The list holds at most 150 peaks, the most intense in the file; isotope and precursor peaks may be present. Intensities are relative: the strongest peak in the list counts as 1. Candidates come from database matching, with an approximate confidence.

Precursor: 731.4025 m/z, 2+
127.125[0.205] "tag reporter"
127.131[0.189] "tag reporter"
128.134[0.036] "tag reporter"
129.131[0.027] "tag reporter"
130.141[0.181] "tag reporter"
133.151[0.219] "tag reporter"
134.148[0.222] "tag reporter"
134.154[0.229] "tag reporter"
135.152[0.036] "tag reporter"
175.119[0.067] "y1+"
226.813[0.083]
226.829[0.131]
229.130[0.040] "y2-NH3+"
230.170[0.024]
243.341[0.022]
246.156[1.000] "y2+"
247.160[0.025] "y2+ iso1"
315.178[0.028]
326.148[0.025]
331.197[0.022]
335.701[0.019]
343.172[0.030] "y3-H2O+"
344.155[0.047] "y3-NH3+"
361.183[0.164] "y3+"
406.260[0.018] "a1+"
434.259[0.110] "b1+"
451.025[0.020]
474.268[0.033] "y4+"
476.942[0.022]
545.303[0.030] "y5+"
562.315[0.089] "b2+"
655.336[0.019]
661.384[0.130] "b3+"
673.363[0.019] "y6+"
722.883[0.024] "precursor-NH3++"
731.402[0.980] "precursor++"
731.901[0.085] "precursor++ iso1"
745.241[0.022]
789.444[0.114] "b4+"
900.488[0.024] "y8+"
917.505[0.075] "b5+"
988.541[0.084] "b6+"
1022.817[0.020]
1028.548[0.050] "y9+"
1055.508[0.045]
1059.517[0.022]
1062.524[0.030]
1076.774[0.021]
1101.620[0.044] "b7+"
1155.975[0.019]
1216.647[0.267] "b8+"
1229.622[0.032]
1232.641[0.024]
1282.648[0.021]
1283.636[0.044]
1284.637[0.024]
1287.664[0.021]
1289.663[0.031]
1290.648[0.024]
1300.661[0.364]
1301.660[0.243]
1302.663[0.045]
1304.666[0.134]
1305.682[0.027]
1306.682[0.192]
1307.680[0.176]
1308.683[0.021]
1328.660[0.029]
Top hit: (+304.21)-EQVQQALN(+0.98)AR 99%
Mods: a TMTpro tag on the N-terminus and deamidation on N8 | Elemental formula: C55[13C]7H105N17[15N]2O21 | Calculated mass: 1460.7908 Da | Order taken from the database: none

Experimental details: Digest: trypsin. Source instrument: Orbitrap Fusion Lumos.